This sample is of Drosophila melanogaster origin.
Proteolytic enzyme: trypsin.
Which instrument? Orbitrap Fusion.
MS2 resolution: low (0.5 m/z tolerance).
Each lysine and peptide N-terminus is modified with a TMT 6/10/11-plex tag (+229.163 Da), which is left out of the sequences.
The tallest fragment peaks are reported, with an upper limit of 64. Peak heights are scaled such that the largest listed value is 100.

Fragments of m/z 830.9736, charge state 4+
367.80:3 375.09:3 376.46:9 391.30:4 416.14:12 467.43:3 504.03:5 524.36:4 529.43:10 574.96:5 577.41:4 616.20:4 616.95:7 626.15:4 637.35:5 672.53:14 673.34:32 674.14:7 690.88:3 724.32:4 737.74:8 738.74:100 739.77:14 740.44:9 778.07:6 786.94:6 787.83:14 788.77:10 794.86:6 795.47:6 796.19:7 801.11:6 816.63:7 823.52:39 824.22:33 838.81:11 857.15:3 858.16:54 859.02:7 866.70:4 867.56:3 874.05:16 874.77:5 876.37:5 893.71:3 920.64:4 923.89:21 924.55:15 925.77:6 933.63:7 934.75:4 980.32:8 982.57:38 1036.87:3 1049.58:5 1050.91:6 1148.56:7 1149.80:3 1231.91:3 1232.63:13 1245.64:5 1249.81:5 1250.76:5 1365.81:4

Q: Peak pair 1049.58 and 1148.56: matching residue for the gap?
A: The difference is 98.98, which corresponds to valine (V), residue mass 99.07.

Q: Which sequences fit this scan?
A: QNFGEDEVTIIVTGLPQTSETVKK 99%

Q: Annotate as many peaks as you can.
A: 376.46 = y1+ +K | 933.63 = y4+ +TVK | 467.43 = y4++ | 823.52 = y11++ | 874.05 = y12++ +T | 980.32 = y14++ +IV | 1036.87 = y15++ +I | 1049.58 = b7+ | 1148.56 = b8+ +V | 787.83 = b12++ | 838.81 = b13++ +T | 858.16 = b14-H2O++ | 738.74 = y9++ or b11++ | 923.89 = y13++ or b15++ | 1232.63 = b9-NH3+ or y7-H2O+ | 934.75 = y4+ M+1

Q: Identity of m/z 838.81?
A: m/z 838.81 corresponds to b13++, i.e. the first 13 residues (QNFGEDEVTIIVT), charge 2+.

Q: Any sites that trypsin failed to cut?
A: Yes: after K23 (1 in all).

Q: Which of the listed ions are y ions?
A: y1, y4, y11, y12, y14 and y15.

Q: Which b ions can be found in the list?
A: b7, b8, b12 and b13.